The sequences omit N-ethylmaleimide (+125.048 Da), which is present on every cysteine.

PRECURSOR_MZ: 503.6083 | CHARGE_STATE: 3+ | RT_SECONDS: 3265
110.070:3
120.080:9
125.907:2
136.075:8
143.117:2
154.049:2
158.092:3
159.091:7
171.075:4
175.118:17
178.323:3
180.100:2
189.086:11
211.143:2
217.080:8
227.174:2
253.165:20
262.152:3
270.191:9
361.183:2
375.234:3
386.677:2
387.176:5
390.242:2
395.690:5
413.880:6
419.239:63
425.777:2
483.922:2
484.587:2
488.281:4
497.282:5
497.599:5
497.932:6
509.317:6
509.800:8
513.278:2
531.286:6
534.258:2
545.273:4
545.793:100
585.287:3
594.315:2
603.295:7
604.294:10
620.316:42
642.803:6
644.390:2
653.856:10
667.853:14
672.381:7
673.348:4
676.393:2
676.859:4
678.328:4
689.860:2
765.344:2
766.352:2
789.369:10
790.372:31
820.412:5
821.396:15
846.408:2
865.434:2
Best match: LRPAAYFRDPFR, 0.99
Mods: none
Calculated monoisotopic mass: 1507.8048 Da
Mass error: -1.2 ppm
Bonds covered: 7 of 11
Peptide ends: one end was not made by the enzyme
Peak assignments: immonium F = 120.080; immonium Y = 136.075; y1-NH3 = 158.092; y1 = 175.118; b2-NH3 = 253.165; b2 = 270.191; y10+++ = 413.880; y3 = 419.239; b8++ = 488.281; prec-H2O+++ = 497.599; prec-NH3+++ = 497.932; b5 = 509.317; b9++ = 545.793; b10++ = 594.315; y10++ = 620.316; a6 = 644.390; b11++ = 667.853; b6 = 672.381; y5-NH3 = 673.348; y11-NH3++ = 689.860; y6-NH3 = 820.412

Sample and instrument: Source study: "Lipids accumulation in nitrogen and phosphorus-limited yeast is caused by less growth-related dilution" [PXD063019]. Organisms in this study: Yarrowia lipolytica and Rhodotorula toruloides. Digestion protease: trypsin. Fragmentation | HCD.